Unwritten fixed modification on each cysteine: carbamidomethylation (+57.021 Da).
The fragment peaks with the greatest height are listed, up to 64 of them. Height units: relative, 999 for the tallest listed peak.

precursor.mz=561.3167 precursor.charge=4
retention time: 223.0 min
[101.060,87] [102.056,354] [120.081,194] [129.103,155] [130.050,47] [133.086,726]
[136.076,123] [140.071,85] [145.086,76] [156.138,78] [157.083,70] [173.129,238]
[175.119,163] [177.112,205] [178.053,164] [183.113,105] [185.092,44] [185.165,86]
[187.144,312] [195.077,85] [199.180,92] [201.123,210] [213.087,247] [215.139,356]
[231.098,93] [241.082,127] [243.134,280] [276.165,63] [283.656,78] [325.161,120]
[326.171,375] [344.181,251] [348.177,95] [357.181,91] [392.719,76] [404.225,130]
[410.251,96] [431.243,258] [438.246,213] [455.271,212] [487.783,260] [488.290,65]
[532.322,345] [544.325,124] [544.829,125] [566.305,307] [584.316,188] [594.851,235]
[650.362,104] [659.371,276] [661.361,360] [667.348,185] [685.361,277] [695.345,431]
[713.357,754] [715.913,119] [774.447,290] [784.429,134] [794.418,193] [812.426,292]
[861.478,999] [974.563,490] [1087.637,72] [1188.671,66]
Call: EGRLQEVIETLLSLEKQTR - almost certain
Mods: none | Formula: C96H168N28O33 | Calculated monoisotopic mass: 2241.2329 Da | Precursor error: +2.2 ppm | Intensity explained: 78% | Protein match: 26S proteasome non-ATPase regulatory subunit 12 (PSMD12, O00232) | Location: 37-55
Fragment assignments: 102.06 -> a1, 173.13 -> int. LS-CO, 175.12 -> y1, 183.11 -> int. LS-H2O, 187.14 -> int. TL-CO, 201.12 -> int. LS, 213.09 -> int. ET-H2O, 215.14 -> int. TL, 231.10 -> int. ET, 243.13 -> int. IE, 276.17 -> y2, 283.66 -> b5-H2O²⁺, 325.16 -> b3-H2O, 326.17 -> int. IET-H2O, 344.18 -> int. IET, 348.18 -> b6-H2O²⁺, 357.18 -> b6²⁺, 404.23 -> y3, 431.24 -> y7²⁺, 438.25 -> b4-H2O, 455.27 -> int. GRLQ, 487.78 -> y8²⁺, 532.32 -> y4, 544.33 -> y9²⁺, 544.83 -> y9²⁺ iso1, 566.31 -> b5-H2O, 584.32 -> b5, 594.85 -> y10²⁺, 650.36 -> y11-H2O²⁺, 659.37 -> y11²⁺, 661.36 -> y5, 685.36 -> a6, 695.35 -> b6-H2O, 713.36 -> b6, 715.91 -> y12²⁺, 774.45 -> y6, 784.43 -> a7, 794.42 -> b7-H2O, 812.43 -> b7, 861.48 -> y7, 974.56 -> y8, 1087.64 -> y9

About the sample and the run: The sample under study is from Homo sapiens. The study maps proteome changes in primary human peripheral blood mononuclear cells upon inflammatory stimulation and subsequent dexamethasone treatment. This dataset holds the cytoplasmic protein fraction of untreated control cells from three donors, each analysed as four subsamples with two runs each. The sample: material: peripheral blood mononuclear cells; treatment: untreated control; extract: cytoplasmic proteins; method: LC-MS/MS, Q Exactive. Protease used: trypsin. Fragment ions were generated by HCD.